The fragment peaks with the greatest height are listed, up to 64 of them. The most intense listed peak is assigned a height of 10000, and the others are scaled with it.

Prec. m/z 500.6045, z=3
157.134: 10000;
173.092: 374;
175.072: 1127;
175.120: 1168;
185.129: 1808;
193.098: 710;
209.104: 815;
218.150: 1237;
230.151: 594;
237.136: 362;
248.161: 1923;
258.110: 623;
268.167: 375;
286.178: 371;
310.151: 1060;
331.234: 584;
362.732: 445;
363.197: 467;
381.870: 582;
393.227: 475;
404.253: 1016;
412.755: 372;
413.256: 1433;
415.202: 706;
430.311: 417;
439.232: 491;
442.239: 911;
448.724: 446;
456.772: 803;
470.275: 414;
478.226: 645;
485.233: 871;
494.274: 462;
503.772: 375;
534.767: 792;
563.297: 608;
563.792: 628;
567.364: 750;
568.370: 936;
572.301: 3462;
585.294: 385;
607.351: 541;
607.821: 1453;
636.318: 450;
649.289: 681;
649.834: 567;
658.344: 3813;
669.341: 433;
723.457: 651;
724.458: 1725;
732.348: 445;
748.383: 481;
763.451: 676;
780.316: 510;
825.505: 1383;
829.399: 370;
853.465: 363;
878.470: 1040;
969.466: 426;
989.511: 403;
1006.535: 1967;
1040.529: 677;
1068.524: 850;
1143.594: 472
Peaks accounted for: 248.161 y2 | 607.351 y5 | 763.451 y6 | 878.470 y7 | 1006.535 y8 | 503.772 y8^2 | 1143.594 y9 | 572.301 y9^2 | 607.821 y10^2 | 658.344 y11^2 | 439.232 y11^3 | 185.129 b2 | 286.178 b3 | 494.274 b5 | 230.151 y2-H2O | 989.511 y8-NH3 | 563.297 y9-H2O^2 | 563.792 y9-NH3^2 | 649.834 y11-NH3^2 | 268.167 b3-H2O | 157.134 a2 | 173.092 internal-TA | 209.104 internal-AH | 310.151 internal-TAH
Top hit: AITAHQDRPYVTK
Conf.: confident
PTMs: none
Formula: C66H106N20O20
Precursor mass error: +1.6 ppm
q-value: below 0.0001
Precursor neutral mass: 1498.792 Da
Stretches of unproven order: A1-I2, P9-V11, T12-K13

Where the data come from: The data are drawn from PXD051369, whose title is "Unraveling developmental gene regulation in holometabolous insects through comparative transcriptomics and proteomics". The material is from Bombyx mori. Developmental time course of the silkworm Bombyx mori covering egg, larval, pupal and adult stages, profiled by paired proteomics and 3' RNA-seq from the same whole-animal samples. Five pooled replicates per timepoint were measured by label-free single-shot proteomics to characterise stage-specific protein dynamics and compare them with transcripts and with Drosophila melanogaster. Proteins were digested with trypsin. MS instrument: Orbitrap Exploris 480 | fragmentation: HCD.